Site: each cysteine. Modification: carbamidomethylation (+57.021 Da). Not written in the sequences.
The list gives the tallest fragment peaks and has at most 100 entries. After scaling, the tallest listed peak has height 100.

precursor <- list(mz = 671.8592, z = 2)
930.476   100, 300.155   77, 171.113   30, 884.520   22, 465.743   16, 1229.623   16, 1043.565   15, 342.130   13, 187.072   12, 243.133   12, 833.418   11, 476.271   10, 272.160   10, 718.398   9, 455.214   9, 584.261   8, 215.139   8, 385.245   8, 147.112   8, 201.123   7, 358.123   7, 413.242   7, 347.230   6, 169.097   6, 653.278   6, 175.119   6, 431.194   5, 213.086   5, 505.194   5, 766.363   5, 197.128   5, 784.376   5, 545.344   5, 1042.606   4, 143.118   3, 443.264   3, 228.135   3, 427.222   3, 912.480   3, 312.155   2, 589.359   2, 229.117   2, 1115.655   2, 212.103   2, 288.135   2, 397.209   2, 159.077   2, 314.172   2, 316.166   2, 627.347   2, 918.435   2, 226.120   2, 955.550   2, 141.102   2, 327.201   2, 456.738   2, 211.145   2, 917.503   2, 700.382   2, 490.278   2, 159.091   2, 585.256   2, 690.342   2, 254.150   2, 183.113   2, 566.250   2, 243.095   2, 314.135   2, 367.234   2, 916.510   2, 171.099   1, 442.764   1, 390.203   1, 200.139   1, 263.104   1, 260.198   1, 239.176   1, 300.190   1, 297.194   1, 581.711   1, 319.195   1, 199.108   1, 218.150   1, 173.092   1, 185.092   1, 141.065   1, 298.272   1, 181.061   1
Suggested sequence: IGELPDEIESIK
Confidence: 99%
Mods: none; Molecular formula: C59H99N13O22; Monoisotopic mass: 1341.7028 Da; Mass error: +0.8 ppm; Matched intensity: 72%; Source protein: Threonylcarbamoyl-AMP synthase (B9G79_16600, A0A1Z3NCB4); Residues: 257-268; Species: Bdellovibrio bacteriovorus; Precursor neutral mass: 1341.704 Da; Order not fixed by the main ion series: none
Peak assignments:
ion	m/z
a2	143.118
y1	147.112
int. GE-CO	159.077
b2	171.113
int. SI-H2O	183.113
int. PD-CO	185.092
int. GE	187.072
int. SI	201.123
int. LP	211.145
int. PD	213.086
int. EL-CO	215.139
int. EL	243.133
y2	260.198
a3	272.160
b3	300.155
int. PDE	342.130
y3	347.230
a4	385.245
int. GELP	397.209
b4	413.242
int. ELPD	455.214
y8-H2O^2	456.738
y8^2	465.743
y4	476.271
y5	589.359
y6-H2O	700.382
y6	718.398
y7	833.418
y8-H2O	912.480
y8	930.476
y9	1043.565
y11	1229.623

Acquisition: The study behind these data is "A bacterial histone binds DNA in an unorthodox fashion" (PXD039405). For digestion, trypsin was used. Fragment ions were generated by HCD.